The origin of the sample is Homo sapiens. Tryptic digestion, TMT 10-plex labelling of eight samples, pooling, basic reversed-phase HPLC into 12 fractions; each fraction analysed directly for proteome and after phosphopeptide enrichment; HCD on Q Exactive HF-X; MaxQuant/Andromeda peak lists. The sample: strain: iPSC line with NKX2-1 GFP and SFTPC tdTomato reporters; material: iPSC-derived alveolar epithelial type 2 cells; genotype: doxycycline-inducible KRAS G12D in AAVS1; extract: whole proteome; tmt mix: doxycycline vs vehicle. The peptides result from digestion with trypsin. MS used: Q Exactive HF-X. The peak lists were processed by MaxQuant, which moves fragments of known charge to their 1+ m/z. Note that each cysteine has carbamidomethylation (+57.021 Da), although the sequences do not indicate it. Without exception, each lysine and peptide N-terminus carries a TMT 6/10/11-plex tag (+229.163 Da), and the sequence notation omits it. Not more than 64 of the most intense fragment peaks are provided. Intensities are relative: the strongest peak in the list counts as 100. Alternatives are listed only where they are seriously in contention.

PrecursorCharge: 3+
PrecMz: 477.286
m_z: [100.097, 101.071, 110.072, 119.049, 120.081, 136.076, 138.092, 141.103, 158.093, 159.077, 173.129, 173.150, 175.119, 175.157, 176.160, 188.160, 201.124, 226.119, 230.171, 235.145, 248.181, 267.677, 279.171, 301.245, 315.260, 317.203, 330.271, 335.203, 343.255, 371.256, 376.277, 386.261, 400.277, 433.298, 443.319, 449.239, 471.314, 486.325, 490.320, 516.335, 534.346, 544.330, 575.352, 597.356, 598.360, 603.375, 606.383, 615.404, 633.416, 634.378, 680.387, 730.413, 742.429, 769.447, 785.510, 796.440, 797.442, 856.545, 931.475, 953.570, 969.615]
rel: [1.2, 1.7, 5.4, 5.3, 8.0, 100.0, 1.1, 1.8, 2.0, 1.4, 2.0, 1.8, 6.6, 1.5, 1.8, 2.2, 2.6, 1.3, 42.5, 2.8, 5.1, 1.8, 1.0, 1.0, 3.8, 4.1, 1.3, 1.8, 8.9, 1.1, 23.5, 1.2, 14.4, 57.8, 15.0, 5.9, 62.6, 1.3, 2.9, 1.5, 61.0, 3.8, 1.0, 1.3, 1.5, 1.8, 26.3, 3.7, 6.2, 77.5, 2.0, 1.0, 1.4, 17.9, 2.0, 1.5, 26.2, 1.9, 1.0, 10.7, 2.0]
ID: LGAYYVTGK
Confidence: very strong
Modifications: only the fixed ones
Molecular formula: C62[13C]8H110N12[15N]2O17
Bond coverage: 8 of 8
Protein match: Cytochrome c oxidase assembly factor 7 (COA7, Q96BR5)
Position in protein: 74-82
Observed mass: 1428.836 Da
Residues the ladder does not order: none
Labelled peaks: 136.076 (imm. Y) | 159.077 (int. TG) | 173.129 (int. VT-CO) | 201.124 (int. VT) | 230.171 (tag ion) | 267.677 (y3^2) | 315.260 (a1) | 343.255 (b1) | 376.277 (y1) | 400.277 (b2) | 433.298 (y2) | 443.319 (a3) | 471.314 (b3) | 516.335 (y3-H2O) | 534.346 (y3) | 606.383 (a4) | 615.404 (y4-H2O) | 633.416 (y4) | 634.378 (b4) | 769.447 (a5) | 797.442 (b5)